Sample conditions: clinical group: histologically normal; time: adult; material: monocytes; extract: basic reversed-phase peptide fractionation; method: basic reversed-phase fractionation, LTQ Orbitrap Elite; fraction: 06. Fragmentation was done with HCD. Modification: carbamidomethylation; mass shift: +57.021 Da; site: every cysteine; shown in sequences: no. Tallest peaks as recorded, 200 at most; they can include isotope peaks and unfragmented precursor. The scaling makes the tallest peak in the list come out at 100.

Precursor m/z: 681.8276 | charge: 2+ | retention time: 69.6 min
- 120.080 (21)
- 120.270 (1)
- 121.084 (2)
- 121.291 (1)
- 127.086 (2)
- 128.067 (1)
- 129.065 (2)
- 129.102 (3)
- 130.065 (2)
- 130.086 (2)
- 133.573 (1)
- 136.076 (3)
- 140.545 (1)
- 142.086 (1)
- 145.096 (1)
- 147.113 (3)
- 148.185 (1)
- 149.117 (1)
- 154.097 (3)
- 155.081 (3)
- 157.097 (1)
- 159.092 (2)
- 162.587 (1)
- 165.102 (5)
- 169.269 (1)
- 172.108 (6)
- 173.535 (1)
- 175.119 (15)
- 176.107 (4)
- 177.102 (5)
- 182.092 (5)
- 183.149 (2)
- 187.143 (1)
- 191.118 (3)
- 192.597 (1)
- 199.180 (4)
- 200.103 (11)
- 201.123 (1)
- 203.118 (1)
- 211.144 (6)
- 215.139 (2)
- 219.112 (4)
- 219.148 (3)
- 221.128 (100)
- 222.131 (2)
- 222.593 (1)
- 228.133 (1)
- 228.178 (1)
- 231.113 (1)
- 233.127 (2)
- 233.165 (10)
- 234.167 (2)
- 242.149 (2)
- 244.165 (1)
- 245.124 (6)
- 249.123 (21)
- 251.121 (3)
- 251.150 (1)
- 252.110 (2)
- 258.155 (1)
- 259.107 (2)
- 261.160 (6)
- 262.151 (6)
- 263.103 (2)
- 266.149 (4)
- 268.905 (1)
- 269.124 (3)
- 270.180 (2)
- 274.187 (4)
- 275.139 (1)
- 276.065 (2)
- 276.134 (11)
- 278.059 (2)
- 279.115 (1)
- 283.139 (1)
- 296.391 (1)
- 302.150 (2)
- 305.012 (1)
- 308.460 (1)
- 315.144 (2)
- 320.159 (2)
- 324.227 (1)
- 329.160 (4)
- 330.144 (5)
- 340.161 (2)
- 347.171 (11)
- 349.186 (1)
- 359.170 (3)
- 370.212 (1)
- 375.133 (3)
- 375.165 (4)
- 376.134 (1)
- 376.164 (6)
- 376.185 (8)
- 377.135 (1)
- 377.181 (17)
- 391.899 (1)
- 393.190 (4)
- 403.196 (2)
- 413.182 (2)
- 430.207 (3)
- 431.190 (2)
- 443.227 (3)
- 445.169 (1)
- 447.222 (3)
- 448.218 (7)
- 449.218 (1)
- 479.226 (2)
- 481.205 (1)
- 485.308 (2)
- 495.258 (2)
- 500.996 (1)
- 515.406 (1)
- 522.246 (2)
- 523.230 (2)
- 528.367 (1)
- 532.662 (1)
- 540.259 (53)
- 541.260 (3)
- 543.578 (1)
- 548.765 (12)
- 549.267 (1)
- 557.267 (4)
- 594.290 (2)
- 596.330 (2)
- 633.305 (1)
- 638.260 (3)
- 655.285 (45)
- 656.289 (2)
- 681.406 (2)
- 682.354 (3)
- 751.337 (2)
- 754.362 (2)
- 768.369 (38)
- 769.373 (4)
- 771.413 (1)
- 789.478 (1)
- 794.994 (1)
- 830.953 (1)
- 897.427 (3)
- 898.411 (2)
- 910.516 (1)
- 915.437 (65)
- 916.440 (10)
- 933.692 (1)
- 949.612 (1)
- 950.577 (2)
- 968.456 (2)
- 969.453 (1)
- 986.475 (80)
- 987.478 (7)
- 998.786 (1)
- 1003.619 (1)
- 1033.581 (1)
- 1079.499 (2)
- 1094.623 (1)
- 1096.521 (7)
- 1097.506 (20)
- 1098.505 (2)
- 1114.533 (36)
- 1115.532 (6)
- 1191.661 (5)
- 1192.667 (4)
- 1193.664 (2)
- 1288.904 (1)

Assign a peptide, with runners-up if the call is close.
{"TFQAFIDFMSR": "99%"}

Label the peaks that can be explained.
120.08 is immonium F, 121.08 is immonium F iso1, 172.11 is internal-QA-CO, 175.12 is y1, 191.12 is internal-AF-CO, 200.10 is internal-QA, 219.11 is internal-AF, 221.13 is a2, 222.13 is a2 iso1, 231.11 is b2-H2O, 233.17 is internal-FI-CO, 234.17 is internal-FI-CO iso1, 245.12 is y2-NH3, 249.12 is b2, 251.12 is internal-FM-CO, 261.16 is internal-FI, 262.15 is y2, 263.10 is internal-DF, 276.13 is internal-FQ, 279.12 is internal-FM, 347.17 is internal-FQA, 349.19 is a3, 359.17 is b3-H2O, 376.16 is y3-NH3, 376.19 is internal-FID, 377.18 is b3, 393.19 is y3, 430.21 is b4-H2O, 431.19 is b4-NH3, 447.22 is internal-AFID, 448.22 is b4, 449.22 is b4 iso1, 522.25 is y4-H2O, 523.23 is y4-NH3, 540.26 is y4, 541.26 is y4 iso1, 548.77 is y9-H2O²⁺, 549.27 is y9-H2O²⁺ iso1, 638.26 is y5-NH3, 655.29 is y5, 656.29 is y5 iso1, 751.34 is y6-NH3, 768.37 is y6, 769.37 is y6 iso1, 897.43 is y7-H2O, 898.41 is y7-NH3, 915.44 is y7, 916.44 is y7 iso1, 968.46 is y8-H2O, 969.45 is y8-H2O iso1, 986.48 is y8, 987.48 is y8 iso1, 1096.52 is y9-H2O, 1097.51 is y9-NH3, 1098.51 is y9-NH3 iso1, 1114.53 is y9, 1115.53 is y9 iso1

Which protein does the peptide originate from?
Alpha-actinin-1 (ACTN1, P12814), residues 808 to 818; number of other genes with the same peptide: 1.

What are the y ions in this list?
y1, y2, y3, y4, y5, y6, y7, y8 and y9.

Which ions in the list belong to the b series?
b2, b3 and b4.